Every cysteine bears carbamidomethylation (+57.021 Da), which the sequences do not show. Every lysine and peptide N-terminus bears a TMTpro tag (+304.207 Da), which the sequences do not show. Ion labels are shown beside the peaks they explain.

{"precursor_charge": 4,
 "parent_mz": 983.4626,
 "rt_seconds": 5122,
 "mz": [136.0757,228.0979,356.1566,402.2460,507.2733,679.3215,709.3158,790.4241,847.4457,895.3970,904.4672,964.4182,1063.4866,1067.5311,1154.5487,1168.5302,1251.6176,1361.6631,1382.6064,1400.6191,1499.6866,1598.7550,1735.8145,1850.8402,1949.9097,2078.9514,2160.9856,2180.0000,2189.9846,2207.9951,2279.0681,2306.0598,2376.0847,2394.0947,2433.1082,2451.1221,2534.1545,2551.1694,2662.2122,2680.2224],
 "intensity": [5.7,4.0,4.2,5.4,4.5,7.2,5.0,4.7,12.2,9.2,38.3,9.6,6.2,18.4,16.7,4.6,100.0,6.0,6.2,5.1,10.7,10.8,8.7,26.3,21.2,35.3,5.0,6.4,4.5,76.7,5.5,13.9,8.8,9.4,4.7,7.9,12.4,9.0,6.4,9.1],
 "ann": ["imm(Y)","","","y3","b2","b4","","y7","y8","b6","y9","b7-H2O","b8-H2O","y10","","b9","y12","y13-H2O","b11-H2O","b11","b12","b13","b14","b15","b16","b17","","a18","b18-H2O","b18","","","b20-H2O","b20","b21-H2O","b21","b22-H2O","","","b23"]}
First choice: SDGDTDSVSTMVVHDVEEVSGTQPSYGGGTMVVQR
Assignment confidence: near certain, 99%
Mods: only the fixed ones
Chemical formula: C156[13C]7H261N43[15N]2O63S2
Calculated monoisotopic mass: 3929.8220 Da
Error: -0.2 ppm
Bonds covered: 20 of 34
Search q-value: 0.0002
Protein: Misshapen-like kinase 1 (Mink1, F1LP90)
Position in protein: 860-894
Protein's organism: Rattus norvegicus
Observed mass: 3929.821 Da

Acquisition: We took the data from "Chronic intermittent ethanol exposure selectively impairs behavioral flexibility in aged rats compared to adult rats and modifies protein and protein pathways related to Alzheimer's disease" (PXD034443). Sampled organism(s): Rattus norvegicus. Experimental condition: material: hippocampus; time: aged (70 weeks old at start); tmt mix: ethanol gavage and water gavage rats; fraction: 8. The peptides result from digestion with trypsin. The mass spectrometer was Q Exactive HF.